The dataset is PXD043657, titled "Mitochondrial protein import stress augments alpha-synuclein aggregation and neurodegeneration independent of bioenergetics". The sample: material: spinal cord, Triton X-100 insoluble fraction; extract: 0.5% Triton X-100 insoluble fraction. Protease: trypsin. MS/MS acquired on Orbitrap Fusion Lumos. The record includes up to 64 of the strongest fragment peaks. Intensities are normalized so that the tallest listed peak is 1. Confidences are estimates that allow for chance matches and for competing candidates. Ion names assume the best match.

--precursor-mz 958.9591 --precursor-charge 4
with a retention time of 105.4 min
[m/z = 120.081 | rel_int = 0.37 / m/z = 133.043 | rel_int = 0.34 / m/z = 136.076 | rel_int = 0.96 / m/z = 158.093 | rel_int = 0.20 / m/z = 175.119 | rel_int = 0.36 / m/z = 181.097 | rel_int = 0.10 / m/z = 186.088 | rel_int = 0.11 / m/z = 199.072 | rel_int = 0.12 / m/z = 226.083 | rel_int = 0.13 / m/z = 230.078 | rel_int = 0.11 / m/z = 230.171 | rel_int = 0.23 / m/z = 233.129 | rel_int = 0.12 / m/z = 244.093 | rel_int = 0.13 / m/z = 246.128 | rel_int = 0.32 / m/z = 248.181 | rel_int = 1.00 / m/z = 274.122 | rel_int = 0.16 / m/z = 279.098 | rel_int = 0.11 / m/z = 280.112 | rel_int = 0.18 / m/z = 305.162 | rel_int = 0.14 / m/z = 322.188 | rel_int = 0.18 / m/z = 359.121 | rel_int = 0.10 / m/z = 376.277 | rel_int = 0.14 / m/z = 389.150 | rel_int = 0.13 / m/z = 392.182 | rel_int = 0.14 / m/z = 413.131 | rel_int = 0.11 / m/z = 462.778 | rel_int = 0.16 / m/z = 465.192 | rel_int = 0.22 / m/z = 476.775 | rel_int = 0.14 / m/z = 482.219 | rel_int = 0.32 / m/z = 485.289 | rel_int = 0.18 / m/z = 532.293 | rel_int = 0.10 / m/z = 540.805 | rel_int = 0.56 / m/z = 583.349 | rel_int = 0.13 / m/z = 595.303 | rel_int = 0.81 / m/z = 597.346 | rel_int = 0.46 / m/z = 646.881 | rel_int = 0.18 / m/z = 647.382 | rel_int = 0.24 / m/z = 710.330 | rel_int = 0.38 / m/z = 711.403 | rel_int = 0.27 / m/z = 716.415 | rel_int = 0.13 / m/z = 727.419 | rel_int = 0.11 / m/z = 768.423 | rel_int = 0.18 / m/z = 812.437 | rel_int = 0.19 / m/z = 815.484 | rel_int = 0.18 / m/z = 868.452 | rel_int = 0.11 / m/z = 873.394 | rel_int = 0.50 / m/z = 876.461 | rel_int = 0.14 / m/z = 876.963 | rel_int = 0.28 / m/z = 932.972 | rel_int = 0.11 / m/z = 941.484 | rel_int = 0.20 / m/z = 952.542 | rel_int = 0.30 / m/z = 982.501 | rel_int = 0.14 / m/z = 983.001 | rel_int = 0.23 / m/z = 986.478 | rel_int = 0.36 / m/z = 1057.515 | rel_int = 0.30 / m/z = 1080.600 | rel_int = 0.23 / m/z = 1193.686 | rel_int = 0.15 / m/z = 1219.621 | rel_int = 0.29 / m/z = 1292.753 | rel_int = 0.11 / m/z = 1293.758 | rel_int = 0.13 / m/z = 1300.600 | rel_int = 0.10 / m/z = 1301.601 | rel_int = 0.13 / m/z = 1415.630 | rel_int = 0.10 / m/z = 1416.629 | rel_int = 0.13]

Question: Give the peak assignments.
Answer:
ion	m/z
immonium F	120.081
immonium C(cam)	133.043
immonium Y	136.076
y1-NH3+	158.093
y1+	175.119
int(EN-H2O)	226.083
int(DN)	230.078
cleaved tag	230.171
int(EN)	244.093
int(C(cam)I-CO)	246.128
int(C(cam)I)	274.122
int(YD)	279.098
y2-NH3+	305.162
y2+	322.188
int(DNE)	359.121
int(C(cam)ID)	389.150
int(LYD)	392.182
y3-NH3+	465.192
b7++	476.775
y3+	482.219
b8-NH3++	532.293
b8++	540.805
y4+	595.303
b9++	597.346
b10++	646.881
b10++ 13C	647.382
y5+	710.330
b11++	711.403
b5+	716.415
b12++	768.423
b6+	815.484
y6+	873.394
b14++	876.461
b14++ 13C	876.963
b7+	952.542
b16-H2O++	982.501
b16-NH3++	983.001
y7+	986.478
y8+	1057.515
b8+	1080.600
b9+	1193.686
b10+	1292.753
b10+ 13C	1293.758
y10+	1300.600
y10+ 13C	1301.601
y11+	1415.630
y11+ 13C	1416.629

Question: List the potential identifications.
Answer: (tmt)-NATLSVHQLVENTDETYC(cam)IDNEALYDIC(cam)FR, almost certain

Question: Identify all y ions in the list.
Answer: y1, y2, y3, y4, y5, y6, y7, y8, y10 and y11.

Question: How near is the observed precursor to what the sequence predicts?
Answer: Against the calculated m/z of 958.9554, the error is +3.9 ppm.